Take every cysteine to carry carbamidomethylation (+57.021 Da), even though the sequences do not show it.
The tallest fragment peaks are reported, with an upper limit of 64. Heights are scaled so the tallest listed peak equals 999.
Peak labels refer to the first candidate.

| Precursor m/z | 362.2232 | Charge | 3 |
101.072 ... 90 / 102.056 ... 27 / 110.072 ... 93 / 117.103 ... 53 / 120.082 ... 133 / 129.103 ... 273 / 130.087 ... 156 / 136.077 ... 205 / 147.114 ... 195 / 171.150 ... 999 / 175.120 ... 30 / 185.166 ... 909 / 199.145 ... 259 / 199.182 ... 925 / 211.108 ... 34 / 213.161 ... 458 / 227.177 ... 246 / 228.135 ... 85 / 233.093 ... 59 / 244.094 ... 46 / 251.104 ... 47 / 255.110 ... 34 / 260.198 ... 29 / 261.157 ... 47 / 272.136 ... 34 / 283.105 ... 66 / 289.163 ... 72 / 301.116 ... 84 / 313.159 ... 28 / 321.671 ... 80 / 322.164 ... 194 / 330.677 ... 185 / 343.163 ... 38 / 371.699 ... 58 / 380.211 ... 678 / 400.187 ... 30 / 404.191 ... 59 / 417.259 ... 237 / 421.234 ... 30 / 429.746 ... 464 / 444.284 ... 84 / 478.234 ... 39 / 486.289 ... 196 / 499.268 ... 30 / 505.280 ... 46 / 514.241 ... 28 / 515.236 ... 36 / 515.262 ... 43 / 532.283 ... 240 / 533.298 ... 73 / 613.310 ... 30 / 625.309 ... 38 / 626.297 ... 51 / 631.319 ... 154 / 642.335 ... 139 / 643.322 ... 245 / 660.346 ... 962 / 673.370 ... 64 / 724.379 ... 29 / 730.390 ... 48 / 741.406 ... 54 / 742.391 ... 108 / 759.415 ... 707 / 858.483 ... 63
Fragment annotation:
- 101.072: imm. Q
- 129.103: y1-18
- 130.087: y1-17
- 147.114: y1
- 171.150: int VV-28
- 185.166: int LV-28
- 199.145: int VV
- 199.182: a2
- 213.161: int LV
- 227.177: b2
- 228.135: int VQ
- 244.094: int QD
- 261.157: y2
- 272.136: int DR
- 321.671: y5-18(2+)
- 322.164: y5-17(2+)
- 330.677: y5(2+)
- 343.163: int VQD
- 371.699: y6-17(2+)
- 380.211: y6(2+)
- 417.259: y3
- 421.234: y7-17(2+)
- 429.746: y7(2+)
- 486.289: y8(2+)
- 499.268: int VQDR
- 514.241: int QDRN
- 515.262: y4-17
- 532.283: y4
- 642.335: y5-18
- 643.322: y5-17
- 660.346: y5
- 741.406: y6-18
- 742.391: y6-17
- 759.415: y6
- 858.483: y7
Plausible peptides:
* ILVVQDRNK (confidence 99%)
Formula: C47H85N15O14; Intensity explained: 84%; From protein: Nucleoside diphosphate-linked moiety X motif 6 (NUDT6, P53370); Position in protein: 158-166; Protein's organism: Homo sapiens; Order not shown by the fragments: none

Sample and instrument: The material is from Homo sapiens. Sample conditions: method: Q Exactive, LC-MS/MS. Proteins were cut into peptides with trypsin. Peptides were fragmented with HCD.